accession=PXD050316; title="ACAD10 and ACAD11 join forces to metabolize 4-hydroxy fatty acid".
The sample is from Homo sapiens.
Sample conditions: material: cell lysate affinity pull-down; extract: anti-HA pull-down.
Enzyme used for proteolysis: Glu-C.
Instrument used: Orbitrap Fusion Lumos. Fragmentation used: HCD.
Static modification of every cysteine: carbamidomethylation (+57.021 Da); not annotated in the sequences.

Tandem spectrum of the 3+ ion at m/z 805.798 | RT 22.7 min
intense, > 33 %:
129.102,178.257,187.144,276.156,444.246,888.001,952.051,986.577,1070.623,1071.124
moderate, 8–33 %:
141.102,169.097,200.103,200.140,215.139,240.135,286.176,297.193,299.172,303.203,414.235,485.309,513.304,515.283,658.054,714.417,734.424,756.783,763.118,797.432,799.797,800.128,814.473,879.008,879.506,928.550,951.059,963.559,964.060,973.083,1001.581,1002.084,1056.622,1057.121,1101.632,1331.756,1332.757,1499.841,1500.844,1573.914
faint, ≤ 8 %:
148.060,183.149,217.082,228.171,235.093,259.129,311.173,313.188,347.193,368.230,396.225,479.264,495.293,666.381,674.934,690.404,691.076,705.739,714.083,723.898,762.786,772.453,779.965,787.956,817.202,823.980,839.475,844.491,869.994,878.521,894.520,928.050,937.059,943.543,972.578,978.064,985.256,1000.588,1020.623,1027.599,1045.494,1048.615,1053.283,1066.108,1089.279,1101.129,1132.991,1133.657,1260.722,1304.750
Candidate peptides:
  TLAQVKPSGKTHQIRAALAPAKE, probability 99%
Mods: none
Formula: C106H183N33O31
Monoisotopic mass: 2414.3758 Da
Share of listed intensity explained: 60%
Bonds covered: 13 of 22
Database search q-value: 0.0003
Observed mass: 2414.372 Da
Residues the ladder does not order: T1-L2, S8-T11, H12-A17
Fragment assignments:
- AP-CO internal, 141.102
- y1, 148.060
- AP internal, 169.097
- a2, 187.144
- AQ internal, 200.103
- AK internal, 200.140
- b2, 215.139
- VK internal, 228.171
- APA internal, 240.135
- y2-NH3, 259.129
- y2, 276.156
- b3, 286.176
- PAK internal, 297.193
- AQV internal, 299.172
- LAQ internal, 313.188
- y3, 347.193
- APAK internal, 368.230
- b4-H2O, 396.225
- b4, 414.235
- y4, 444.246
- a5, 485.309
- b5-H2O, 495.293
- b5, 513.304
- y5, 515.283
- y21³⁺, 734.424
- p-H2O³⁺, 799.797
- p-NH3³⁺, 800.128
- b15-H2O²⁺, 814.473
- y16²⁺, 839.475
- y17²⁺, 888.001
- b17²⁺, 894.520
- y18-NH3²⁺, 943.543
- b18²⁺, 951.059
- y18²⁺, 952.051
- b19-NH3²⁺, 978.064
- b19²⁺, 986.577
- y19²⁺, 1001.581
- y19²⁺ 13C, 1002.084
- b21²⁺, 1070.623
- b21²⁺ 13C, 1071.124
- y21²⁺, 1101.129
- y21²⁺ 13C, 1101.632
- y12, 1304.750